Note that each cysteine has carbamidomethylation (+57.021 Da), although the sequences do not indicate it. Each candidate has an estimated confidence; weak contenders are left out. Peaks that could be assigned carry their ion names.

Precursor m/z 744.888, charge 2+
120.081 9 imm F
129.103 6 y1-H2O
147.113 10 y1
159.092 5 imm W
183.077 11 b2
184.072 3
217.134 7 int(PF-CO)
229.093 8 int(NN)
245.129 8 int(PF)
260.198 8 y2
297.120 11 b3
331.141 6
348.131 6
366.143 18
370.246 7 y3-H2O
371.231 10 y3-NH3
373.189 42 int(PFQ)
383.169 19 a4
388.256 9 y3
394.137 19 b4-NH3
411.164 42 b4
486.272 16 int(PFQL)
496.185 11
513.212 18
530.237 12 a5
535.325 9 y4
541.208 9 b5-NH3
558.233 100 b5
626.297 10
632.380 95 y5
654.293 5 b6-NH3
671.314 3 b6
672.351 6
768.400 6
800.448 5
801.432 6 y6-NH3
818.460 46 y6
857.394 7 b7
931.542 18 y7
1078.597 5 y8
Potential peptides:
  (-18.01)-EANNFLWPFQLK, 0.75
Precursor neutral mass: 1487.761 Da

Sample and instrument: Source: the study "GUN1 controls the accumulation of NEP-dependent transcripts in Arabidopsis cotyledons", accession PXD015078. organism=Arabidopsis thaliana. Soluble protein extracts from 6-day-old seedlings grown on plates with or without the plastid translation inhibitor lincomycin were analysed by DDA proteomics to find chloroplast transit peptide fragments. Wild type and gun1 mutants were compared; the runs here are wild type (Col-0) only. Experimental condition: strain: Col-0; genotype: wild type; material: seedlings (cotyledons); treatment: none (no lincomycin); time: 6 days after sowing; extract: soluble protein fraction. Peptides were generated by digestion with trypsin. What were the spectra measured on? Q Exactive.